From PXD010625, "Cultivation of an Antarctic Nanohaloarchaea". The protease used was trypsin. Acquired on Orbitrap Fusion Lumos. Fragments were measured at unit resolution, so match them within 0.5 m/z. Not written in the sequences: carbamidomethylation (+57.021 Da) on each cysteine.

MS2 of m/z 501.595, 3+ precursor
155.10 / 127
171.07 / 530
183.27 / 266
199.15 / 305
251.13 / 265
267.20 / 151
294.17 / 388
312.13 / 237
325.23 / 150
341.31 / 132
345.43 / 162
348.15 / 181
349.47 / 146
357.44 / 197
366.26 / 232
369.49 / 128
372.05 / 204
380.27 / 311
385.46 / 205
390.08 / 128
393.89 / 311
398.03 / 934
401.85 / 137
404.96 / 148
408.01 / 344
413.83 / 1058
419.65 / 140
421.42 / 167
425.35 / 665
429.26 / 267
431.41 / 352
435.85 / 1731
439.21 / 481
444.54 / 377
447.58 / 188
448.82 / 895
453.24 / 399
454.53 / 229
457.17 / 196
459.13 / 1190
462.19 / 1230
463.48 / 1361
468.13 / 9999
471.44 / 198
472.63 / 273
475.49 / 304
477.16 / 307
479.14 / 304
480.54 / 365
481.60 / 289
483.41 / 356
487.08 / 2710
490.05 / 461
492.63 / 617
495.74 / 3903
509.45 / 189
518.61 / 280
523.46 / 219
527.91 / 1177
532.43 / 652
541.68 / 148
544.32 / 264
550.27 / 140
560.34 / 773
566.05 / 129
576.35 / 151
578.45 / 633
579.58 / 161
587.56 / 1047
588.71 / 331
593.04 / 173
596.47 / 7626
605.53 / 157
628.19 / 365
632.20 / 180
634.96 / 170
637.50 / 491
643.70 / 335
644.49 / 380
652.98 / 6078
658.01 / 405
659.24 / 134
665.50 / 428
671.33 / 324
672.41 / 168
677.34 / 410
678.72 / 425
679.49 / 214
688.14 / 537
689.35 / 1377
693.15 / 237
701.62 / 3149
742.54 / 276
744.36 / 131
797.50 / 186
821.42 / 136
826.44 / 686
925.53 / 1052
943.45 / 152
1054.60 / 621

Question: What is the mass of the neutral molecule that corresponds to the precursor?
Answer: Multiplying (m/z − 1.00728) by 3 gives a neutral mass of 1501.763 Da.

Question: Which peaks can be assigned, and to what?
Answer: 689.35 (y6), 826.44 (y7 +H), 413.83 (y7++), 925.53 (y8 +V), 1054.60 (y9 +E), 596.47 (y10++ +H), 398.03 (y10+++), 652.98 (y11++ +L), 435.85 (y11+++), 701.62 (y12++ +P), 468.13 (y12+++), 199.15 (b2 +TP), 312.13 (b3 +L), 578.45 (b5 +HE), 677.34 (b6 +V), 671.33 (y6-H2O), 587.56 (y10-H2O++), 294.17 (b3-H2O), 463.48 (y8++ or b8-H2O++), 527.91 (y9++ or b9-H2O++), 495.74 (precursor-H2O+++), 579.58 (b5 isotope), 672.41 (y6-H2O isotope)

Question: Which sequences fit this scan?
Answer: TPLHEVHEERGAK
Reliability: 0.99